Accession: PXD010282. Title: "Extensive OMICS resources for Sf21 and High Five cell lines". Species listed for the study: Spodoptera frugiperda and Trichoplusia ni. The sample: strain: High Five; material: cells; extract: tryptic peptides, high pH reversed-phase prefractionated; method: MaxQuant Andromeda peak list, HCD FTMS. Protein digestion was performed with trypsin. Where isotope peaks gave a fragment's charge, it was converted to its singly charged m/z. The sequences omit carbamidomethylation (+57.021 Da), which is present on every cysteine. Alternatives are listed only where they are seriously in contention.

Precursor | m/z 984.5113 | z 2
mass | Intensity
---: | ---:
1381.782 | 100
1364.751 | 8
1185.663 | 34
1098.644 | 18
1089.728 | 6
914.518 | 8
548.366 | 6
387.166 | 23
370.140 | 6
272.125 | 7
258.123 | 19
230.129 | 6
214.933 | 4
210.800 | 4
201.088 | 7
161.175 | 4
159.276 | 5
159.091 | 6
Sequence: WAEAEPVSIANAQNVQLK (prob. 0.90)
PTMs: none | Monoisotopic mass: 1967.0112 Da | Mass error: -1.6 ppm | Explained intensity: 87% | Bond coverage: 6 of 17 | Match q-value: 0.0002 | Species: Trichoplusia ni
Annotated peaks:
mz,ion
159.09,immonium W
201.09,int(AE)
230.13,a(2)
258.12,b(2)
272.13,int(AEA)
387.17,b(3)
914.52,y(8)
1098.64,y(10)
1185.66,y(11)
1364.75,y(13)-NH3
1381.78,y(13)